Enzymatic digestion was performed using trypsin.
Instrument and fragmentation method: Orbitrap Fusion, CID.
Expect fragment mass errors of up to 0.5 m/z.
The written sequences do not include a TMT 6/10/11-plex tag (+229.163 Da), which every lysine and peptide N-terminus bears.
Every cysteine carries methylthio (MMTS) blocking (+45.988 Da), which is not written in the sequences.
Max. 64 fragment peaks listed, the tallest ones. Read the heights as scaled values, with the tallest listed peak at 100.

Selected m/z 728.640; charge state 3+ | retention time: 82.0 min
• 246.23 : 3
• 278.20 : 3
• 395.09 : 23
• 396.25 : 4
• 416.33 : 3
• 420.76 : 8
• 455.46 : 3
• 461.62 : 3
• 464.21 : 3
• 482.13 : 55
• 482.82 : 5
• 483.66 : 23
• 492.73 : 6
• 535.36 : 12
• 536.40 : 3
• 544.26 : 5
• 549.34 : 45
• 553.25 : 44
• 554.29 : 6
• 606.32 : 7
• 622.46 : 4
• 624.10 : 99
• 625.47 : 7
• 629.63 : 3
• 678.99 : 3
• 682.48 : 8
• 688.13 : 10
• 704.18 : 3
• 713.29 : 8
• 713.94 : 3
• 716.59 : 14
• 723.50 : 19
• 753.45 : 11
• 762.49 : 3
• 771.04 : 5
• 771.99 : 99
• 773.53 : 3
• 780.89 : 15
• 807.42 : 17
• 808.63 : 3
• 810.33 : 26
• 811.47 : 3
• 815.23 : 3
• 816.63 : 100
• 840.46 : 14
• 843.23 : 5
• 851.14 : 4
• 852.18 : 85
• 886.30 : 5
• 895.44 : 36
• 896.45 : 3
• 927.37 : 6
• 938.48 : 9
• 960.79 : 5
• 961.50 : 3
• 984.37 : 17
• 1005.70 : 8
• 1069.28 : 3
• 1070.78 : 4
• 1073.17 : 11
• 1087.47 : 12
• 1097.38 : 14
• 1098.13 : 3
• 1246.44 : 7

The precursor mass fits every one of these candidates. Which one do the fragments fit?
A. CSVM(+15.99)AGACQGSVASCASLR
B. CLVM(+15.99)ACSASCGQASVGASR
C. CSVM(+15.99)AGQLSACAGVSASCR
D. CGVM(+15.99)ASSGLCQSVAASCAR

The answer is D.

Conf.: very high, 99%
Peak labels:
- 816.63: b14^2+
- 771.99: b13-H2O^2+
- 624.10: y6 or b10^2+
- 852.18: b15^2+
- 482.13: y4
- 549.34: b9^2+
- 553.25: y5
- 895.44: b16^2+
- 810.33: y8
- 395.09: y3
- 723.50: y7
- 984.37: b8
- 807.42: b14-H2O^2+
- 780.89: b13^2+
- 840.46: b6
- 1097.38: b9
- 716.59: y14^2+
- 1087.47: y10
- 753.45: b5
- 688.13: b11^2+
- 938.48: y9
- 682.48: b4
- 606.32: y6-H2O
- 1246.44: b10
- 554.29: y5 isotope
- 927.37: b7
- 544.26: y10^2+
- 396.25: y3 isotope
- 811.47: y8 isotope
- 246.23: y2